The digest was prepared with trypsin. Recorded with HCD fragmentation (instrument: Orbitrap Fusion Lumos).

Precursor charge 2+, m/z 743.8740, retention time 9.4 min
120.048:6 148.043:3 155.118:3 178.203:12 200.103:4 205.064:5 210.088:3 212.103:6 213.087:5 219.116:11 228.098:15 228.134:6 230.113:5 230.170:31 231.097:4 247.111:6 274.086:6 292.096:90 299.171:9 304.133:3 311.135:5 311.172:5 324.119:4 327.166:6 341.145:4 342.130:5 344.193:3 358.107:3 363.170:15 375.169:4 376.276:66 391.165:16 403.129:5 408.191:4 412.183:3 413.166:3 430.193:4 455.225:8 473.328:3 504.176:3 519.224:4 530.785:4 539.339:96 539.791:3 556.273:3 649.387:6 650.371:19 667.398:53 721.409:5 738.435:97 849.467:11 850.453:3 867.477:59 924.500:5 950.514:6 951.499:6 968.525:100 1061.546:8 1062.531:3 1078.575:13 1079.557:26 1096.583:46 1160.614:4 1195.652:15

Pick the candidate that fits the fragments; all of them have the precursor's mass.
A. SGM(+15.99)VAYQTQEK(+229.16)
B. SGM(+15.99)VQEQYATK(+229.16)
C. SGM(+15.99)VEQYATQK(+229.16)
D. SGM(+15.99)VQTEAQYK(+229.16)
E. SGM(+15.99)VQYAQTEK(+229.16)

Final answer: D, SGM(+15.99)VQTEAQYK(+229.16).

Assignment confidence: confident, 99%
Labelled peaks:
968.525 → y6
738.435 → y4
539.339 → y2
292.096 → b3
376.276 → y1
867.477 → y5
667.398 → y3
1096.583 → y7
230.170 → intact tag
1079.557 → y7-NH3
650.371 → y3-NH3
391.165 → b4
1195.652 → y8
228.098 → b3-CH4SO
363.170 → a4
1078.575 → y7-H2O
219.116 → internal M(+15.99)V-CO
849.467 → y5-H2O
455.225 → b5-CH4SO
950.514 → y6-H2O
228.134 → internal VQ
212.103 → internal QT-H2O
649.387 → y3-H2O
274.086 → b3-H2O
327.166 → b4-CH4SO
247.111 → internal M(+15.99)V
951.499 → y6-NH3
230.113 → internal QT
213.087 → internal TE-H2O
721.409 → y4-NH3
205.064 → internal GM(+15.99)
375.169 → internal M(+15.99)VQ
430.193 → internal QTEA
231.097 → internal TE
200.103 → internal AQ
519.224 → b5
556.273 → b6-CH4SO
850.453 → y5-NH3
539.791 → y7-H2O++
304.133 → internal GM(+15.99)V